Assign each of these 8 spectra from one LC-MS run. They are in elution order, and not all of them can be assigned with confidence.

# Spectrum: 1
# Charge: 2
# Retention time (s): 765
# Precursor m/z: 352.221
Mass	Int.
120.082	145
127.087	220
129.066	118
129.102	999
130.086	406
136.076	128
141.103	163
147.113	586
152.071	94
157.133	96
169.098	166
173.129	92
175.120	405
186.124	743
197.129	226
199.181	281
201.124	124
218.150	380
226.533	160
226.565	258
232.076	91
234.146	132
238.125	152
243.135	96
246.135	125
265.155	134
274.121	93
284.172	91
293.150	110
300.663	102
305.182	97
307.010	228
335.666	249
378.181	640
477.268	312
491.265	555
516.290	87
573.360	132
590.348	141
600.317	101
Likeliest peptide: ILATASK (75%); IIATASK (10%)
Identified fragments, assuming the first:
mz,ion
129.102,y1-H2O
130.086,y1-NH3
147.113,y1
199.181,a2
234.146,y2
305.182,y3
477.268,y5
590.348,y6

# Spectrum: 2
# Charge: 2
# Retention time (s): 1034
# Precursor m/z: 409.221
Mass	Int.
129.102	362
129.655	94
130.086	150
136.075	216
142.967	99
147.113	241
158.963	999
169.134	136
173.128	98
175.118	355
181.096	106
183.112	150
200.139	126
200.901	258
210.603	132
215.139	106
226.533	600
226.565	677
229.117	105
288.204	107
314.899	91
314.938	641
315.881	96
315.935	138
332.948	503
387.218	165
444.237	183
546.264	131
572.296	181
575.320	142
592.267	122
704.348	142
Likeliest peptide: none found

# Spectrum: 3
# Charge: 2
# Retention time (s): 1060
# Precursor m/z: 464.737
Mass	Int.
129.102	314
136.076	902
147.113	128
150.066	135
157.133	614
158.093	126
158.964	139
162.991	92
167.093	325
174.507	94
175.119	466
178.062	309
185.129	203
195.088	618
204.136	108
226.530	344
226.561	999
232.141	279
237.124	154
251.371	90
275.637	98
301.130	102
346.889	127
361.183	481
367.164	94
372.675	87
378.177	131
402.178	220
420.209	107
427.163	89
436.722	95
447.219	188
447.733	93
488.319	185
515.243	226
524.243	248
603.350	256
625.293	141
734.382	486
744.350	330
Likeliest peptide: GHMDIVTR (80%)
Identified fragments:
mz,ion
158.093,y1-NH3
167.093,a2
175.119,y1
195.088,b2
488.319,y4
603.350,y5
734.382,y6

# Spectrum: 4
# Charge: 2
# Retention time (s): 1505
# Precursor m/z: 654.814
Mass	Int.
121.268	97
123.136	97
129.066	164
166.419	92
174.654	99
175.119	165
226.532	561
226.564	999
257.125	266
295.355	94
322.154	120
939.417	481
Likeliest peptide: GAQISSTGDSMVR (90%)
Share of listed intensity explained: 33%
Bond coverage: 4 of 12
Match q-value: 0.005
Residues whose order the peaks leave open: G1-A2, S5-V12
Identified fragments:
mz,ion
129.066,b2
175.119,y1
257.125,b3
939.417,y9

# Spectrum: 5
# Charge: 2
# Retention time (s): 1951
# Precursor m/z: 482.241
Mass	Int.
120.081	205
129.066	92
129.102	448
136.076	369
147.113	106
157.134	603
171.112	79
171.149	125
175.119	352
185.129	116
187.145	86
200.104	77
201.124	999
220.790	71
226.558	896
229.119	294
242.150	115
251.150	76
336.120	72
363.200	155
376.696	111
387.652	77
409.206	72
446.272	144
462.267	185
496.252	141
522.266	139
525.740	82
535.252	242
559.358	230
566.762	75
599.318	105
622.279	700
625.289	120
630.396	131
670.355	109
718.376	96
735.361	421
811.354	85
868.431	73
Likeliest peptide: DLLSGDSTR (90%)
Share of listed intensity explained: 36%
Bond coverage: 5 of 8
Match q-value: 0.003
Residues whose order the peaks leave open: D1-L2, G5-D6, S7-T8
Identified fragments:
mz,ion
175.119,y1
201.124,a2
229.119,b2
363.200,y3
535.252,y5
622.279,y6
735.361,y7

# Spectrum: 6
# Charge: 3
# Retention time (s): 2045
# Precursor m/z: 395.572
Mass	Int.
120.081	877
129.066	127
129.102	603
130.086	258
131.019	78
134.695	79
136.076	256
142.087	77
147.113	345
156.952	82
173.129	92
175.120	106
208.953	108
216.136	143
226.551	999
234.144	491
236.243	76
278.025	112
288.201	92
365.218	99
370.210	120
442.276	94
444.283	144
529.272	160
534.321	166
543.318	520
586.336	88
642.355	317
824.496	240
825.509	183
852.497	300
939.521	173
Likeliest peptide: unidentified

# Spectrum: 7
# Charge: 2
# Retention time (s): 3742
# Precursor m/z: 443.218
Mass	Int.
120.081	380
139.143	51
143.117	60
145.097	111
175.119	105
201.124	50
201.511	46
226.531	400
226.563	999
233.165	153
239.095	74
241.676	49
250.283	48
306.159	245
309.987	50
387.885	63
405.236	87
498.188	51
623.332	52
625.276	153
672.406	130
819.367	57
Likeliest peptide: LFFGDMR (55%)
Identified fragments:
mz,ion
120.081,imm. F
175.119,y1
233.165,a2
306.159,y2
625.276,y5

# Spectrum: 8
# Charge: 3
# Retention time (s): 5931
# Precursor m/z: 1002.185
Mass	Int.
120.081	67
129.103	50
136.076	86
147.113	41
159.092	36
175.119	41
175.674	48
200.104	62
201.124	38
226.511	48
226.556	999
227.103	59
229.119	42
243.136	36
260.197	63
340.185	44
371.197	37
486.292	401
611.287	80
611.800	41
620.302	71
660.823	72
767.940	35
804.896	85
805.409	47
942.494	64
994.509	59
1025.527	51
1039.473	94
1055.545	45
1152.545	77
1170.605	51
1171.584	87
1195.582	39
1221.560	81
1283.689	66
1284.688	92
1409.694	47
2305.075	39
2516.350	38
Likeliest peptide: not identified

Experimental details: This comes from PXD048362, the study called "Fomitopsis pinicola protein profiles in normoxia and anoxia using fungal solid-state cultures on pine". The sample material stems from Fomitopsis pinicola. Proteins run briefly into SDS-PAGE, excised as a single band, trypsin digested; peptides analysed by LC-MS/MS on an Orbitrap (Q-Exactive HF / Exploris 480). Proteins were proteolysed with trypsin. Tandem mass spectra were obtained on Orbitrap Exploris 480.